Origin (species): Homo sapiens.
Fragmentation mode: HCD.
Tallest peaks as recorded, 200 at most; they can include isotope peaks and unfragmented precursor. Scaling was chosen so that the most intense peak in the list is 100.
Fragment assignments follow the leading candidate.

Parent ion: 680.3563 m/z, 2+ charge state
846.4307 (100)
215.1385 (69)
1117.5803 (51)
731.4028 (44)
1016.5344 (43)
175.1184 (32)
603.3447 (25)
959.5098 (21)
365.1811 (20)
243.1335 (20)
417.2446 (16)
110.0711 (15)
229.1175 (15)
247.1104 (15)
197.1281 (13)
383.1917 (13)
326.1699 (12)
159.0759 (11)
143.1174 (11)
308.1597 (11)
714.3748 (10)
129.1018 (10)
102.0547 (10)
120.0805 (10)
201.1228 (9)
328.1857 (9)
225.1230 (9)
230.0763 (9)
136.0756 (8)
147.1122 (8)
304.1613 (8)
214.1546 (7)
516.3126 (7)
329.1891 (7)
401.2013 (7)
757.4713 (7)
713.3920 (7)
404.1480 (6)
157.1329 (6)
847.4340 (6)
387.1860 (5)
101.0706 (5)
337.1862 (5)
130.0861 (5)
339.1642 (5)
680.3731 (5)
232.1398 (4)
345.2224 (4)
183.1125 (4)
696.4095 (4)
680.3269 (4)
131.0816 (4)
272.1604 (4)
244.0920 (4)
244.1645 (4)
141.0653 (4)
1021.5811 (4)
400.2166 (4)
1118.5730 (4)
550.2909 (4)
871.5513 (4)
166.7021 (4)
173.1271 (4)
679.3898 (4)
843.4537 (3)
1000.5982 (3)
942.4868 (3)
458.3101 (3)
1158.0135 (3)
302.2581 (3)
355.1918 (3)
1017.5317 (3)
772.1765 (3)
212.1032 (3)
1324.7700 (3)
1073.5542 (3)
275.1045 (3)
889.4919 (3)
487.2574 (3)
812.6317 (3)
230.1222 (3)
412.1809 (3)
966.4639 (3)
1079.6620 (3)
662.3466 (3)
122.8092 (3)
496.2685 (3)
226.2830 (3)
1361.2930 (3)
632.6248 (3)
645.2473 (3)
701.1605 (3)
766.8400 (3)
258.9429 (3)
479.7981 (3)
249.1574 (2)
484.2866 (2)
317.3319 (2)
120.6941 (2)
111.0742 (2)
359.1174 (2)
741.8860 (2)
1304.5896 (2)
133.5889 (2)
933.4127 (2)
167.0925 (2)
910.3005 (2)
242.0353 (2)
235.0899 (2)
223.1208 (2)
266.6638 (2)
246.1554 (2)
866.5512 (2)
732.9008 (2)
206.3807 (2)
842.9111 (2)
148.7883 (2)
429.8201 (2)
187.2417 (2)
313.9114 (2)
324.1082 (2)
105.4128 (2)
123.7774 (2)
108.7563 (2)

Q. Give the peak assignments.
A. 175.1184 -> y1 +R | 304.1613 -> y2 +E | 417.2446 -> y3 +L | 516.3126 -> y4 +V | 603.3447 -> y5 +S | 731.4028 -> y6 +Q | 846.4307 -> y7 +D | 959.5098 -> y8 +I | 1016.5344 -> y9 +G | 1117.5803 -> y10 +T | 243.1335 -> b2 +EL | 401.2013 -> b4 +TG | 400.2166 -> y3-NH3 | 713.3920 -> y6-H2O | 714.3748 -> y6-NH3 | 942.4868 -> y8-NH3 | 550.2909 -> y10-H2O 2+ | 225.1230 -> b2-H2O | 326.1699 -> b3-H2O | 383.1917 -> b4-H2O | 102.0547 -> a1 | 215.1385 -> a2 | 131.0816 -> internal-TG-CO | 141.0653 -> internal-TG-H2O | 159.0759 -> internal-TG | 201.1228 -> internal-ID-CO | 229.1175 -> internal-ID | 244.0920 -> internal-DQ | 272.1604 -> internal-LTG | 387.1860 -> internal-TGID | 101.0706 -> Q immonium | 230.1222 -> internal-ID 13C | 847.4340 -> y7 13C | 1017.5317 -> y9 13C

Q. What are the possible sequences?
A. ELTGIDQSVLER
Probability: 0.99
Competing matches: none in contention